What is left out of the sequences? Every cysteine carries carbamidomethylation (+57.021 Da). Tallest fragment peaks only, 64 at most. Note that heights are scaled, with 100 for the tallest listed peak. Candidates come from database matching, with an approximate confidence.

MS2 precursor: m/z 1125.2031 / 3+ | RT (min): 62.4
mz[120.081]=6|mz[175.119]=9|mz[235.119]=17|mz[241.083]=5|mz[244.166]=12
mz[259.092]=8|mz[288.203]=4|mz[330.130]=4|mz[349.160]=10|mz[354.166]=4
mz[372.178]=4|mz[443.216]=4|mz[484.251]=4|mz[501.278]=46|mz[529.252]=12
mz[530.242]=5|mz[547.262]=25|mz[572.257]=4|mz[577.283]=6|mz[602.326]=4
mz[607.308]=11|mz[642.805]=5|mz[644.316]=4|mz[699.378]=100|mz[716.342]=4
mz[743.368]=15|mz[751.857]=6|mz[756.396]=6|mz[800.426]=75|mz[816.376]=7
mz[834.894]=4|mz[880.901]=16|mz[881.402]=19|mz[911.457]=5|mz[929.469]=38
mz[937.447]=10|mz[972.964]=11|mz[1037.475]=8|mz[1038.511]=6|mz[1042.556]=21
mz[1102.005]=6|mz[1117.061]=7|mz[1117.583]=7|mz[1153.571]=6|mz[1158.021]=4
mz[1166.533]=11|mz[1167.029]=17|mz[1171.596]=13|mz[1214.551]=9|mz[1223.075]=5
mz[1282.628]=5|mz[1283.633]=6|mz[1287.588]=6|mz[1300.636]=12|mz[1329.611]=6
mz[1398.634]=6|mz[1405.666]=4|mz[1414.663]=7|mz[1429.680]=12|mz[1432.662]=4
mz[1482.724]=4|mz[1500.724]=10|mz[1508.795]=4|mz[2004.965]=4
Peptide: PHNPTPPPSLDMFAEELAEEELETPTPTQR
Est. probability: 0.99
Formula: C147H225N37O52S | Monoisotopic mass: 3372.5820 Da | Precursor error: +1.6 ppm | Source protein: CD2 antigen cytoplasmic tail-binding protein 2 (CD2BP2, O95400) | Protein positions: 239-268 | Measured neutral mass: 3372.587 Da
Peaks accounted for:
ion	m/z
imm. F	120.08
y1	175.12
b2	235.12
internal-EE-H2O	241.08
internal-EE	259.09
internal-AEE	330.13
b3	349.16
internal-EEL-H2O	354.17
internal-EEL	372.18
internal-AEEL	443.22
y4-NH3	484.25
y4	501.28
b5-H2O	529.25
b5	547.26
b11++	577.28
y5	602.33
internal-PPPSLD	607.31
b12++	642.81
b6	644.32
y6	699.38
b13++	716.34
b14++	751.86
y7	800.43
b15++	816.38
b16++	880.90
b16++ M+1	881.40
y8-H2O	911.46
y8	929.47
b17++	937.45
b18++	972.96
b19++	1037.48
y9	1042.56
b20++	1102.01
b11	1153.57
b21-NH3++	1158.02
b21++	1166.53
b21++ M+1	1167.03
y10	1171.60
b22-NH3++	1214.55
b22++	1223.08
y11-H2O	1282.63
y11-H2O M+1	1283.63
b23++	1287.59
y11	1300.64
b24-NH3++	1329.61
y25-NH3++	1405.67
y12	1429.68
y13	1500.72

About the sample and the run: Species: Homo sapiens. Fragmented using HCD.